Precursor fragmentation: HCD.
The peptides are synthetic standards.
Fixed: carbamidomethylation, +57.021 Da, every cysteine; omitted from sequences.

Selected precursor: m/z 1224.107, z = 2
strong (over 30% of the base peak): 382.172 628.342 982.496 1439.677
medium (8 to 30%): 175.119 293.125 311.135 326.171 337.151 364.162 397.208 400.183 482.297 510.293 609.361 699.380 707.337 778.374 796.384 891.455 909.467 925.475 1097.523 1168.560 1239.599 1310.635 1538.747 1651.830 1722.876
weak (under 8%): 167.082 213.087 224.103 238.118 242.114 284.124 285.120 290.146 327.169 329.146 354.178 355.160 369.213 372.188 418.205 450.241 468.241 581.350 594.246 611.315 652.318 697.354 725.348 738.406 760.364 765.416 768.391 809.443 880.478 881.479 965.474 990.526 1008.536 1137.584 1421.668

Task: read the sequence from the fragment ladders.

Precursor at m/z 1224.107 and 2+, hence neutral mass 2446.199 Da.

Beginning at water plus a proton (19.018), read the y ions from the C-terminus:
y1 175.119: +156.101 = R
y2 290.146: +115.027 = D
y3 418.205: +128.059 = Q
y5 628.342: +210.137 = perhaps L/I + P (order unknown)
y6 699.380: +71.038 = A
y8 925.475: +226.095 = perhaps E + P (order unknown)
y9 982.496: +57.021 = G
y10 1097.523: +115.027 = D
y11 1168.560: +71.037 = A
y12 1239.599: +71.039 = A
y13 1310.635: +71.036 = A
y14 1439.677: +129.042 = E
y15 1538.747: +99.070 = V
y16 1651.830: +113.083 = L/I
y17 1722.876: +71.046 = A
Subtracting the last y ion from MH+: 724.33 = an open gap

b series (read from the N-terminus; start 1.007, a proton):
b? 242.114: +241.107 = an open gap
b? 329.146: +87.032 = S
b? 400.183: +71.037 = A
b? 725.348: +325.165 = an open gap
b? 796.384: +71.036 = A
b? 909.467: +113.083 = L/I
b? 1008.536: +99.069 = V
b? 1137.584: +129.048 = E

Combined: [241.107 Da]SA[325.165 Da]ALVEAAADG[226.095 Da]A[210.137 Da]QDR. These steps give only the mass of each gap. Read L as L or I.

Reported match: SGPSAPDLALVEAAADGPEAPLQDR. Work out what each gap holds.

241.107 Da is SGP, whose residues add up to 241.106.
325.165 Da is PDL, whose residues add up to 325.164.
226.095 Da is PE, whose residues add up to 226.095.
210.137 Da is PL, whose residues add up to 210.137.
The whole peptide comes to 2446.198 Da, against 2446.199 measured.

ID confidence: 0.99
Assigned peaks:
175.12 → y1
213.09 → internal-PD
224.10 → b3-H2O
242.11 → b3
284.12 → internal-APD
290.15 → y2
311.14 → b4-H2O
326.17 → internal-PDL
329.15 → b4
355.16 → internal-GPEA
372.19 → a5
382.17 → b5-H2O
397.21 → internal-APDL
400.18 → b5
418.21 → y3
510.29 → internal-PDLAL
609.36 → internal-PDLALV
611.32 → y5-NH3
628.34 → y5
697.35 → a8
699.38 → y6
707.34 → b8-H2O
725.35 → b8
768.39 → a9
778.37 → b9-H2O
796.38 → b9
881.48 → a10
891.46 → b10-H2O
909.47 → b10
925.48 → y8
965.47 → y9-NH3
982.50 → y9
990.53 → b11-H2O
1008.54 → b11
1097.52 → y10
1137.58 → b12
1168.56 → y11
1239.60 → y12
1310.64 → y13
1421.67 → y14-H2O
1439.68 → y14
1538.75 → y15
1651.83 → y16
1722.88 → y17